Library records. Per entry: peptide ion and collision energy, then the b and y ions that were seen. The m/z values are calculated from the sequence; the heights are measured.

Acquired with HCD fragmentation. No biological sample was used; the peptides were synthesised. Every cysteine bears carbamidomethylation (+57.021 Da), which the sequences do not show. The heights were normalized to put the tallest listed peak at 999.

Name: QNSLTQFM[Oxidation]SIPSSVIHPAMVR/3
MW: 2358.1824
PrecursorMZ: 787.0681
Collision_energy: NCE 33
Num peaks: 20
175.119 558 y1+
243.109 93 b2+
330.141 53 b3+
355.692 28 y6++
505.284 27 y9++
573.318 400 y5+
597.327 265 y11++
672.331 23 b6+
697.385 26 y13++
710.377 263 y6+
819.400 25 b7+
823.461 154 y7+
908.466 19 y16++
922.529 35 y8+
958.990 26 y17++
1009.561 36 y9+
1096.593 83 y10+
1193.646 999 y11+
1306.730 48 y12+
1393.762 56 y13+

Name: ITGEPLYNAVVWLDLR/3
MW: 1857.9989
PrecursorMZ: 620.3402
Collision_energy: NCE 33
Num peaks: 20
175.119 251 y1+
215.139 172 b2+
272.160 75 b3+
288.203 941 y2+
401.203 107 b4+
403.230 143 y3+
498.256 66 b5+
516.314 300 y4+
543.309 46 y9++
611.340 191 b6+
702.393 880 y5+
774.403 120 b7+
801.462 999 y6+
888.446 164 b8+
900.530 326 y7+
959.483 202 b9+
971.567 140 y8+
1058.552 36 b10+
1085.610 112 y9+
1248.674 83 y10+

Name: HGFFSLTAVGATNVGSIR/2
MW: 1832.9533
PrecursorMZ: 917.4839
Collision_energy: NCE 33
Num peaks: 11
175.119 999 y1+
195.088 401 b2+
342.156 271 b3+
874.474 374 y9+
973.543 305 y10+
1044.580 209 y11+
1145.627 462 y12+
1258.711 212 y13+
1345.743 500 y14+
1492.812 259 y15+
1639.880 228 y16+

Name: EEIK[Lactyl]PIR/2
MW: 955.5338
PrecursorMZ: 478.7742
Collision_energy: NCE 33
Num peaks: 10
175.119 330 y1+
259.092 114 b2+
288.203 53 y2+
293.190 62 y4++
349.732 46 y5++
385.256 999 y3+
572.293 16 b4+
585.372 357 y4+
698.456 300 y5+
827.499 17 y6+

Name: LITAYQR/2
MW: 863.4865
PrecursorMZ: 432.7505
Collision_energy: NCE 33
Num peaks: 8
175.119 253 y1+
227.175 135 b2+
303.178 43 y2+
328.223 17 b3+
466.241 131 y3+
537.278 156 y4+
638.326 999 y5+
751.410 84 y6+